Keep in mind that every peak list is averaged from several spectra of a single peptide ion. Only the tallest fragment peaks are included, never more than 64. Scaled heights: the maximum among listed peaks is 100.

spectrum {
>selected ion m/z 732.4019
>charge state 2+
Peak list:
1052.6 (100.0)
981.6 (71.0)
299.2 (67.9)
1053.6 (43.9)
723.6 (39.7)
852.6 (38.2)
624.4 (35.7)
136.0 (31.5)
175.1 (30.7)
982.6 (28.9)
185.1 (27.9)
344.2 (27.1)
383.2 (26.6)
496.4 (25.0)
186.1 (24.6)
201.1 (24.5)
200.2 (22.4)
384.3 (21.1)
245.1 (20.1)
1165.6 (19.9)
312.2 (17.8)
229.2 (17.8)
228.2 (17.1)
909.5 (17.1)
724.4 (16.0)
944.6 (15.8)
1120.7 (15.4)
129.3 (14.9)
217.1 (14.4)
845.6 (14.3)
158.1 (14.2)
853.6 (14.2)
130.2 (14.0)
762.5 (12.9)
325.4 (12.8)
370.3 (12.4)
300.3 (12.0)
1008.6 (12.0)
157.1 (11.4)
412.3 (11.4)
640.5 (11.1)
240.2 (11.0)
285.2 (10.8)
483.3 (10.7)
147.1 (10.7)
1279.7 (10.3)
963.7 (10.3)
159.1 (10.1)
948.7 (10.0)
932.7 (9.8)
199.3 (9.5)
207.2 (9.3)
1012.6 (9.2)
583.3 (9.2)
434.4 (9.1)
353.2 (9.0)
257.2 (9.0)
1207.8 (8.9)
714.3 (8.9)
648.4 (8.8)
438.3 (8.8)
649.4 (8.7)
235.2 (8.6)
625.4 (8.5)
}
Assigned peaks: 175.1 is y1, 312.2 is y2, 383.2 is y3, 496.4 is y4, 624.4 is y5, 852.6 is y7, 981.6 is y8, 1052.6 is y9, 1165.6 is y10, 583.3 is y10++, 1279.7 is y11, 640.5 is y11++, 185.1 is b2, 299.2 is b3, 412.3 is b4, 483.3 is b5, 157.1 is a2 or y1-H2O, 625.4 is y5 13C, 853.6 is y7 13C, 982.6 is y8 13C, 1053.6 is y9 13C
Top candidate: LANLAEEVQIAHR
Est. probability: 99%
PTMs: none | Formula: C63H106N20O20 | Protein: Phosphoenolpyruvate carboxylase 1 (PEP1, P04711) | Location: 108-120

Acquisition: Organism(s): Zea mays. The data were collected using HCD fragmentation. The fragment scans are low resolution (about ±0.5 m/z).